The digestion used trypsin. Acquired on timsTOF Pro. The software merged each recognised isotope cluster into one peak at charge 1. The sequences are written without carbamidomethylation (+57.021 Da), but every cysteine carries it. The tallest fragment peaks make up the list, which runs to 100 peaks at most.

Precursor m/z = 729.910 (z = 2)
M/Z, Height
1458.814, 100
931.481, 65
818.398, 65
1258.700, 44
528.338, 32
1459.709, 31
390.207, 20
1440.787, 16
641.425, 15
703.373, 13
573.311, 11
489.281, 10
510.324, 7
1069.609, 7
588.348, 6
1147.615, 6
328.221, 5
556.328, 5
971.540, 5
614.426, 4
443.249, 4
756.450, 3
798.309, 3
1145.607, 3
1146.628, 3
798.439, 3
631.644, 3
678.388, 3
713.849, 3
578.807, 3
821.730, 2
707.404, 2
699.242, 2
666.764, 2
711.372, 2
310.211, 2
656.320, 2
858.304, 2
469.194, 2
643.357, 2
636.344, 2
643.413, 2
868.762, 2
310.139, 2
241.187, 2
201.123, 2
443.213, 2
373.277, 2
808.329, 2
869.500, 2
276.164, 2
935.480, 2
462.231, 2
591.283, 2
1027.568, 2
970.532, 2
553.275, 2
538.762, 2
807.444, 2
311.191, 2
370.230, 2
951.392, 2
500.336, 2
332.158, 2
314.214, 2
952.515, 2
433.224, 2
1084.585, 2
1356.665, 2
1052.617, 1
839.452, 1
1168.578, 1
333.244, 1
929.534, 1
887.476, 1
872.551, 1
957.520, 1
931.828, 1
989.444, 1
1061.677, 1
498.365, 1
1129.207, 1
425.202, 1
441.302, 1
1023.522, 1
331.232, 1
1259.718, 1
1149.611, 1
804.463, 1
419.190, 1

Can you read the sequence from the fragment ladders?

With m/z 729.910 and charge 2+, the precursor has a neutral mass of 1457.805 Da.

y ions in order from the C-terminus, measured from water plus a proton (19.018):
y2 276.164: +257.146 = a gap, perhaps E + K, or R + T
y3 390.207: +114.043 = N
y4 489.281: +99.074 = V
y5 588.348: +99.067 = V
y6 703.373: +115.025 = D
y7 818.398: +115.025 = D
y8 931.481: +113.083 = L/I
y(n) 1145.607: +214.126 = a gap, perhaps L/I + T
y(n) 1258.700: +113.093 = L/I
From the final y ion to the full peptide (MH+): 200.11 = a gap, perhaps L/I + S, or T + V

Start at 1.007 (a proton) and follow the b series from the N-terminus:
b2 201.123: +200.116 = a gap, perhaps L/I + S, or T + V
b(n) 528.338: +327.215 = a gap that this step does not resolve
b(n) 641.425: +113.087 = L/I
b(n) 756.450: +115.025 = D
b(n) 970.532: +214.082 = a gap, perhaps D + V
b(n) 1069.609: +99.077 = V
From the final b ion to the full peptide (MH+, water subtracted): 371.19 = a gap that this step does not resolve

Combined: <gap 200.116>L<gap 214.126>LDDVVN<gap 257.146>. These steps give only the mass of each gap. L is written for L/I.

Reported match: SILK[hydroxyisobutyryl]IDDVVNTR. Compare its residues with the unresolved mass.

- SI: calculated 200.116, observed 200.116
- K[hydroxyisobutyryl]: calculated 214.132, observed 214.126
- TR: calculated 257.149, observed 257.146
Total: 1457.809 Da calculated, 1457.805 Da from the precursor.

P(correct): 90%
Annotated peaks: 1458.814 = precursor, 931.481 = y8, 818.398 = y7, 1258.700 = y10, 528.338 = b4, 390.207 = y3, 641.425 = b5, 703.373 = y6, 573.311 = y9(2+), 489.281 = y4, 510.324 = b4-18, 1069.609 = b9, 588.348 = y5, 328.221 = internal-LK[hydroxyisobutyryl], 443.249 = internal-K[hydroxyisobutyryl]ID, 756.450 = b6, 1145.607 = y9, 201.123 = b2, 443.213 = internal-IDDV, 276.164 = y2, 970.532 = b8